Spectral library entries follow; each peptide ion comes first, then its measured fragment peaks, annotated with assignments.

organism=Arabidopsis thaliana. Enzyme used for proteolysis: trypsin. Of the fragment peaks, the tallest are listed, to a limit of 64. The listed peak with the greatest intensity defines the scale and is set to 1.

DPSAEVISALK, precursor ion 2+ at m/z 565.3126
(143.118 0.14)
(147.113 0.28) "y1"
(157.152 0.05)
(159.077 0.06) "internal SA"
(167.082 0.14)
(171.112 0.08)
(173.129 0.11) "internal IS-28"
(175.119 0.08)
(183.113 0.09) "internal IS-18"
(185.092 0.67) "a2"
(195.076 0.10) "b2-18"
(201.123 0.41) "internal IS"
(213.087 0.35) "b2"
(213.160 0.09) "internal VI"
(218.152 0.10)
(223.107 0.09)
(229.119 0.29)
(254.151 0.08)
(260.199 0.10) "y2"
(282.108 0.37) "b3-18"
(286.140 0.37)
(300.127 0.41)
(314.207 0.12) "y3-17"
(323.022 0.09)
(333.178 0.16)
(339.202 0.28)
(353.146 0.16) "b4-18"
(357.213 0.16)
(374.750 0.10)
(387.187 0.09) "internal SAEV"
(418.263 0.46) "y4"
(432.244 0.14)
(482.264 0.13)
(499.793 0.10)
(504.176 0.09)
(507.794 0.32) "y10^2+"
(531.350 0.37) "y5"
(574.686 0.12)
(599.268 0.16) "b6"
(630.419 0.40) "y6"
(646.377 0.41)
(718.333 0.11)
(745.445 0.86)
(759.463 0.68) "y7"
(830.494 0.82) "y8"
(846.452 0.24)
(901.538 0.58)
(917.531 1.00) "y9"
(1016.572 0.16)
(1025.271 0.12)
Reliability: 99%

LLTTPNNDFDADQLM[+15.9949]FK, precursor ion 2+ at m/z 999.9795
(147.113 0.10) "y1"
(185.093 0.28) "internal TT-18"
(197.129 0.05) "internal LT-18"
(199.180 0.24) "a2"
(203.104 0.06) "internal TT"
(212.102 0.09) "internal PN"
(213.088 0.04)
(215.139 0.14) "internal LT"
(225.125 0.04)
(227.176 0.34) "b2"
(231.099 0.06)
(239.410 0.04)
(243.134 0.07)
(279.063 0.05)
(294.183 0.09) "y2"
(310.199 0.22)
(314.136 0.07)
(326.173 0.09)
(328.223 0.09) "b3"
(344.183 0.06)
(393.247 0.09)
(397.209 0.07)
(409.210 0.11)
(411.262 0.22) "b4-18"
(424.115 0.06)
(427.220 0.09)
(441.166 0.07)
(441.220 0.10) "y3"
(460.864 0.05)
(484.238 0.28)
(491.535 0.05)
(511.757 0.05)
(538.250 0.06)
(554.304 0.07) "y4"
(556.263 0.12)
(571.174 0.08)
(574.277 0.10)
(578.905 0.07)
(597.324 0.11)
(665.332 0.07) "y5-17"
(682.362 0.12) "y5"
(684.254 0.21)
(703.268 0.09) "internal PNNDFD"
(725.387 0.07)
(753.849 0.15) "y13-64^2+"
(777.335 0.18) "y13-17^2+"
(785.844 1.00) "y13^2+"
(797.381 0.08) "y6"
(804.410 0.09)
(836.375 0.32) "y14^2+"
(854.427 0.11)
(868.419 0.23) "y7"
(889.350 0.07)
(919.454 0.12) "y8-64"
(983.448 0.19) "y8"
(1081.522 0.07)
(1130.515 0.18) "y9"
(1195.592 0.16)
(1293.612 0.09)
(1310.615 0.48)
(1359.588 0.11) "y11"
(1424.697 0.31)
(1506.675 0.49)
(1570.683 0.92) "y13"
Reliability: 99%

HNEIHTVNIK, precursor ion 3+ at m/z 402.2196
(147.113 0.39) "y1"
(173.129 0.09) "internal TV-28"
(175.119 0.18)
(200.138 0.16)
(201.123 0.11) "internal TV"
(204.352 0.06)
(207.089 0.08)
(234.350 0.06)
(244.093 0.14) "internal NE"
(251.150 0.11) "internal IH"
(252.109 0.34) "b2"
(258.866 0.07)
(260.197 0.12) "y2"
(274.867 0.06)
(275.217 0.07)
(302.153 0.19)
(308.172 0.12)
(315.166 0.27) "internal TVN"
(316.150 0.48) "b5^2+"
(327.199 0.10)
(343.671 0.20)
(344.660 0.10)
(347.207 0.17) "y6-18^2+"
(356.211 0.16) "y6^2+"
(357.668 0.27) "b6-18^2+"
(363.141 0.42) "b3-18"
(366.675 0.57) "b6^2+"
(371.240 0.14)
(374.242 0.20) "y3"
(381.152 0.60) "b3"
(393.203 0.22)
(394.197 0.09)
(396.216 0.77) "parent-18^3+"
(407.203 0.27) "b7-18^2+"
(416.208 0.13) "b7^2+"
(450.724 0.11)
(459.233 0.19)
(464.225 0.64) "b8-18^2+"
(468.289 0.19)
(473.230 1.00) "b8^2+"
(483.950 0.35)
(484.288 0.51)
(494.237 0.69) "b4"
(525.288 0.14) "y9-18^2+"
(574.357 0.49) "y5"
(580.677 0.11)
(695.421 0.14)
(711.412 0.24) "y6"
(729.102 0.11)
(1074.339 0.14)
Reliability: 99%